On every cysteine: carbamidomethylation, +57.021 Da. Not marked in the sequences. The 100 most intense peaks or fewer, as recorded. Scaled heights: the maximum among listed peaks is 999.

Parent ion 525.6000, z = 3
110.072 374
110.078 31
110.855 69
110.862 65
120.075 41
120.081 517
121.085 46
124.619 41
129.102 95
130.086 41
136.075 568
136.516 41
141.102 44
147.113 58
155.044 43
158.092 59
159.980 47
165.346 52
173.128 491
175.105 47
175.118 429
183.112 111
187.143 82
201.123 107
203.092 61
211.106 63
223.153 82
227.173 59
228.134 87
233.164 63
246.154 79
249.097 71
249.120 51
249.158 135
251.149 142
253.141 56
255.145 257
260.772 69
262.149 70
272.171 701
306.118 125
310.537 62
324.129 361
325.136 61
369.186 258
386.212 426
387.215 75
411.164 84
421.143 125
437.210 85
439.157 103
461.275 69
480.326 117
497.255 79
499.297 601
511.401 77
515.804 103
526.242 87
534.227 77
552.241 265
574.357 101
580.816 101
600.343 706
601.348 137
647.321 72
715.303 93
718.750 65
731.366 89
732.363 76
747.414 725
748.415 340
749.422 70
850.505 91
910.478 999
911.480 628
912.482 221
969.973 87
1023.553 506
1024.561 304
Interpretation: LN[Deamidated]GEHLYFTLNPR
Confidence: very strong
Runners-up: none close
Protein's organism: Homo sapiens
Neutral mass: 1573.778 Da
Residues the ladder does not order: N2-E4
Peak identities: 110.07 = imm H; 120.08 = imm F; 121.09 = imm F iso1; 136.08 = imm Y; 158.09 = y1-NH3; 175.12 = y1; 201.12 = a2; 211.11 = b2-H2O; 223.15 = internal HL-CO; 228.13 = internal LN; 249.12 = internal FT; 251.15 = internal HL; 255.15 = y2-NH3; 272.17 = y2; 306.12 = internal GEH-H2O; 324.13 = internal GEH; 369.19 = y3-NH3; 386.21 = y3; 387.22 = y3 iso1; 437.21 = internal GEHL; 439.16 = internal N[Deamidated]GEH; 499.30 = y4; 534.23 = b5-H2O; 552.24 = b5; 580.82 = y9²⁺; 600.34 = y5; 601.35 = y5 iso1; 647.32 = b6-H2O; 731.37 = y12²⁺; 747.41 = y6; 748.42 = y6 iso1; 749.42 = y6 iso2; 910.48 = y7; 911.48 = y7 iso1; 912.48 = y7 iso2; 1023.55 = y8; 1024.56 = y8 iso1

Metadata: Organism(s): Homo sapiens. The digest was prepared with trypsin. Note that fragmentation was by HCD.